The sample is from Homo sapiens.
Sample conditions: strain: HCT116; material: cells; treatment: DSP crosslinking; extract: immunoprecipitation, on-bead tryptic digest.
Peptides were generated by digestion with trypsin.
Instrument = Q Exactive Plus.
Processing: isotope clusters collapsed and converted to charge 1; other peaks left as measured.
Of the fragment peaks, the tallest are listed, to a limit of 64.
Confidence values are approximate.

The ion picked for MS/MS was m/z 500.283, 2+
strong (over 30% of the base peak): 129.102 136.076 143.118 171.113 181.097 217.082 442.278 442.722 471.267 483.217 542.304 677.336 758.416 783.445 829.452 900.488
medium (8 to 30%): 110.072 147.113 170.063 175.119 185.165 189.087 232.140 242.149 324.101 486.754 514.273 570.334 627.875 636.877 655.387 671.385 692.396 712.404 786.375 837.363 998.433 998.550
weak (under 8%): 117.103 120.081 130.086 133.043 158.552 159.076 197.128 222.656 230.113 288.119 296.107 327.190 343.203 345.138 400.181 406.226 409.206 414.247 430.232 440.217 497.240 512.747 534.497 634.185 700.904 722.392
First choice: VAASTQPLGR
Confidence: very high, 99%
PTMs: none; Chemical formula: C42H74N14O14; Calculated monoisotopic mass: 998.5509 Da; Explained intensity: 37%; Backbone bonds with an ion: 8 of 9; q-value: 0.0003; Source protein: RING finger protein 214 (RNF214, Q8ND24); Protein's organism: Homo sapiens; Precursor neutral mass: 998.551 Da; Residues the ladder does not order: P7-L8
Assignments:
143.118  a2
171.113  b2
175.119  y1
230.113  AAS internal
232.140  y2
242.149  b3
327.190  y6-H2O^2
406.226  y8-H2O^2
430.232  b5
442.278  y4
570.334  y5
671.385  y6
758.416  y7
829.452  y8
900.488  y9